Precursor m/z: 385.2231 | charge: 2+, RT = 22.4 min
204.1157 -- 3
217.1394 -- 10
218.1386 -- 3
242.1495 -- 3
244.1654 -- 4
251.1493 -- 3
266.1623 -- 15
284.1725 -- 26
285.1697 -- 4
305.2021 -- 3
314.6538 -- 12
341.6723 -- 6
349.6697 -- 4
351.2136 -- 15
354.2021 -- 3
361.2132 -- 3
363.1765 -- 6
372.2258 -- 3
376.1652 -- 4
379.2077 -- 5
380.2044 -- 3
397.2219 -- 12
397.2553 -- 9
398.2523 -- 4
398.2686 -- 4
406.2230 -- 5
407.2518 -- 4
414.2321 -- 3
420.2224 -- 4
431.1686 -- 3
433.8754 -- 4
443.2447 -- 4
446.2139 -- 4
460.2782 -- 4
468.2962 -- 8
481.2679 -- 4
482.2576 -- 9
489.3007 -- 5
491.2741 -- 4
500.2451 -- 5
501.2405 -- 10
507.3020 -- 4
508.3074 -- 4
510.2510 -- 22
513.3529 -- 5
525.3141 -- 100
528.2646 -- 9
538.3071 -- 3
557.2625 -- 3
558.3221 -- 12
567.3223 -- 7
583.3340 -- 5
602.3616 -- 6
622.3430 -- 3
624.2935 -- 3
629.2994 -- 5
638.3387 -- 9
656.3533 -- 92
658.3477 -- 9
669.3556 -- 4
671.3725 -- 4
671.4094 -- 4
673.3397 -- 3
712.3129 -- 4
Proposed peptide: LMGALHK (very high, 99%)
Mods: none | Precursor error: +0.0 ppm | Cleavages seen: 5 of 6 | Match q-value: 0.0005 | Organism: Phocaeicola dorei | Measured neutral mass: 768.432 Da | Residues whose order the peaks leave open: H6-K7
Interpreted peaks:
| m/z | ion |
|---|---|
| 217.14 | a2 |
| 242.15 | int(GAL) |
| 251.15 | int(LH) |
| 266.16 | y2-H2O |
| 284.17 | y2 |
| 379.21 | int(GALH) |
| 397.26 | y3 |
| 468.30 | y4 |
| 525.31 | y5 |
| 656.35 | y6 |

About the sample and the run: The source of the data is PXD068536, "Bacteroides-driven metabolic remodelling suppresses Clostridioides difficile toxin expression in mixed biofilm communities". Material from Phocaeicola dorei CL02T00C15 was analysed. The study asks how Bacteroides species change Clostridioides difficile toxin expression in mixed biofilms. Proteomics compares Phocaeicola (Bacteroides) dorei biofilms grown alone with biofilms co-cultured with C. difficile, three biological replicates each. Conditions of this sample: strain: CL02T00C15; medium: SAB+ broth. enzyme=trypsin. The data come from timsTOF Pro.